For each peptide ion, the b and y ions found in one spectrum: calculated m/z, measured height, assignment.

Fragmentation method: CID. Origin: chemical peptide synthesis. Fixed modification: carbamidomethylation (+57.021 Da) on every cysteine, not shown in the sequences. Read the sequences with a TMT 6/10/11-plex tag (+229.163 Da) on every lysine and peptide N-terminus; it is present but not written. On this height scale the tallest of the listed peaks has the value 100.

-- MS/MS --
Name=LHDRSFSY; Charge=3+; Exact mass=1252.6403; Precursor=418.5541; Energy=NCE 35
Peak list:
(182.081 m/z, 25) [y1]
(240.660 m/z, 7) [b2++]
(269.113 m/z, 9) [y2]
(298.174 m/z, 3) [b3++]
(343.254 m/z, 6) [b1]
(376.224 m/z, 6) [b4++]
(493.274 m/z, 48) [b6++]
(536.790 m/z, 100) [b7++]
(595.340 m/z, 3) [b3]
(659.315 m/z, 2) [y5]
(774.342 m/z, 4) [y6]

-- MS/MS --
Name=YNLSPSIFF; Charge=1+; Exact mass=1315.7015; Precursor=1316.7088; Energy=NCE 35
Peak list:
(393.234 m/z, 4) [b1]
(507.276 m/z, 23) [b2]
(610.324 m/z, 4) [y5]
(620.361 m/z, 32) [b3]
(697.356 m/z, 1) [y6]
(707.393 m/z, 100) [b4]
(804.445 m/z, 2) [b5]
(891.477 m/z, 35) [b6]
(924.483 m/z, 1) [y8]
(1004.561 m/z, 79) [b7]
(1151.630 m/z, 84) [b8]

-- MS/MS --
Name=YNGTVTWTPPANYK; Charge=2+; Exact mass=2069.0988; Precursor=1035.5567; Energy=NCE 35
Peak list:
(376.276 m/z, 4) [y1]
(393.234 m/z, 2) [b1]
(507.276 m/z, 3) [b2]
(539.339 m/z, 5) [y2]
(564.298 m/z, 2) [b3]
(653.382 m/z, 5) [y3]
(665.346 m/z, 14) [b4]
(724.419 m/z, 3) [y4]
(764.414 m/z, 15) [b5]
(821.472 m/z, 12) [y5]
(865.462 m/z, 16) [b6]
(918.525 m/z, 100) [y6]
(1019.572 m/z, 21) [y7]
(1051.541 m/z, 10) [b7]
(1152.589 m/z, 45) [b8]
(1205.652 m/z, 11) [y8]
(1306.699 m/z, 16) [y9]
(1405.768 m/z, 4) [y10]
(1417.731 m/z, 1) [b11]
(1531.774 m/z, 1) [b12]
(1563.837 m/z, 2) [y12]
(1677.880 m/z, 2) [y13]
(1694.838 m/z, 2) [b13]

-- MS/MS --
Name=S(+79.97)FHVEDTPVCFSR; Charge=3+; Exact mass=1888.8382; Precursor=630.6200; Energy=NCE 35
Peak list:
(262.151 m/z, 2) [y2]
(285.129 m/z, 2) [y4++]
(341.152 m/z, 59) [b3++]
(383.189 m/z, 23) [y6++]
(390.686 m/z, 21) [b4++]
(397.169 m/z, 7) [b1]
(409.219 m/z, 5) [y3]
(433.713 m/z, 5) [y7++]
(455.207 m/z, 40) [b5++]
(491.227 m/z, 4) [y8++]
(512.721 m/z, 46) [b6++]
(544.237 m/z, 4) [b2]
(555.748 m/z, 9) [y9++]
(563.244 m/z, 32) [b7++]
(569.250 m/z, 25) [y4]
(605.282 m/z, 9) [y10++]
(611.771 m/z, 17) [b8++]
(661.305 m/z, 4) [b9++]
(668.318 m/z, 12) [y5]
(673.812 m/z, 4) [y11++]
(681.296 m/z, 30) [b3]
(741.320 m/z, 4) [b10++]
(747.346 m/z, 13) [y12++]
(765.371 m/z, 100) [y6]
(780.364 m/z, 7) [b4]
(814.854 m/z, 1) [b11++]
(858.371 m/z, 5) [b12++]
(866.419 m/z, 34) [y7]
(909.407 m/z, 2) [b5]
(981.446 m/z, 27) [y8]
(1024.434 m/z, 2) [b6]
(1110.488 m/z, 25) [y9]
(1125.482 m/z, 2) [b7]
(1209.557 m/z, 9) [y10]

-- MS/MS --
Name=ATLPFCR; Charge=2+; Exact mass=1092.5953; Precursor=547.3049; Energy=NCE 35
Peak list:
(175.119 m/z, 14) [y1]
(301.207 m/z, 24) [b1]
(335.150 m/z, 4) [y2]
(402.255 m/z, 33) [b2]
(482.218 m/z, 2) [y3]
(515.339 m/z, 100) [b3]
(579.271 m/z, 46) [y4]
(612.392 m/z, 8) [b4]
(692.355 m/z, 17) [y5]
(759.460 m/z, 60) [b5]
(793.403 m/z, 44) [y6]
(919.491 m/z, 24) [b6]

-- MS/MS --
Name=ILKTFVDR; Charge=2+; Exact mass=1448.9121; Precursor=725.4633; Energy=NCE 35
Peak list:
(343.254 m/z, 14) [b1]
(389.214 m/z, 1) [y3]
(456.338 m/z, 4) [b2]
(457.826 m/z, 3) [b4++]
(497.798 m/z, 1) [y6++]
(531.360 m/z, 12) [b5++]
(536.283 m/z, 4) [y4]
(554.340 m/z, 4) [y7++]
(580.894 m/z, 7) [b6++]
(637.330 m/z, 8) [y5]
(638.407 m/z, 100) [b7++]
(813.596 m/z, 7) [b3]
(914.644 m/z, 4) [b4]
(994.588 m/z, 6) [y6]
(1061.712 m/z, 4) [b5]
(1107.672 m/z, 14) [y7]
(1160.781 m/z, 3) [b6]
(1275.808 m/z, 76) [b7]

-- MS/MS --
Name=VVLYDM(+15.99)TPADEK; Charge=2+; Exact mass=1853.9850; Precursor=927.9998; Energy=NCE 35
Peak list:
(329.239 m/z, 21) [b1]
(376.276 m/z, 15) [y1]
(428.307 m/z, 33) [b2]
(505.318 m/z, 76) [y2]
(541.391 m/z, 38) [b3]
(620.345 m/z, 8) [y3]
(691.382 m/z, 2) [y4]
(704.454 m/z, 26) [b4]
(788.435 m/z, 67) [y5]
(819.481 m/z, 100) [b5]
(889.483 m/z, 17) [y6]
(966.517 m/z, 10) [b6]
(1036.518 m/z, 43) [y7]
(1067.564 m/z, 23) [b7]
(1151.545 m/z, 19) [y8]
(1235.654 m/z, 3) [b9]
(1314.609 m/z, 22) [y9]
(1350.681 m/z, 36) [b10]
(1427.693 m/z, 16) [y10]
(1479.724 m/z, 6) [b11]
(1526.761 m/z, 13) [y11]

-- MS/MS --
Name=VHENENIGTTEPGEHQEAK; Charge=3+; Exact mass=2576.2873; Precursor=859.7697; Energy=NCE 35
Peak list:
(288.681 m/z, 3) [y3++]
(329.239 m/z, 9) [b1]
(355.195 m/z, 3) [b4++]
(376.276 m/z, 9) [y1]
(419.716 m/z, 3) [b5++]
(421.240 m/z, 18) [y5++]
(447.313 m/z, 13) [y2]
(466.298 m/z, 4) [b2]
(476.738 m/z, 15) [b6++]
(485.761 m/z, 2) [y6++]
(514.272 m/z, 4) [y7++]
(533.280 m/z, 10) [b7++]
(561.791 m/z, 15) [b8++]
(562.799 m/z, 100) [y8++]
(576.355 m/z, 19) [y3]
(595.340 m/z, 11) [b3]
(612.315 m/z, 6) [b9++]
(627.320 m/z, 4) [y9++]
(662.838 m/z, 3) [b10++]
(677.844 m/z, 2) [y10++]
(704.414 m/z, 24) [y4]
(709.383 m/z, 6) [b4]
(727.360 m/z, 17) [b11++]
(728.367 m/z, 9) [y11++]
(756.878 m/z, 15) [y12++]
(775.886 m/z, 4) [b12++]
(804.397 m/z, 5) [b13++]
(813.420 m/z, 8) [y13++]
(838.426 m/z, 32) [b5]
(841.473 m/z, 45) [y5]
(870.442 m/z, 3) [y14++]
(934.963 m/z, 3) [y15++]
(937.448 m/z, 23) [b15++]
(952.469 m/z, 5) [b6]
(970.516 m/z, 2) [y6]
(991.984 m/z, 7) [y16++]
(1027.537 m/z, 4) [y7]
(1056.506 m/z, 4) [y17++]
(1065.553 m/z, 16) [b7]
(1101.517 m/z, 6) [b18++]
(1122.574 m/z, 3) [b8]
(1124.590 m/z, 42) [y8]
(1223.622 m/z, 5) [b9]
(1253.632 m/z, 3) [y9]
(1324.669 m/z, 2) [b10]
(1354.680 m/z, 2) [y10]
(1453.712 m/z, 30) [b11]
(1455.728 m/z, 8) [y11]
(1512.749 m/z, 2) [y12]
(1736.829 m/z, 3) [b14]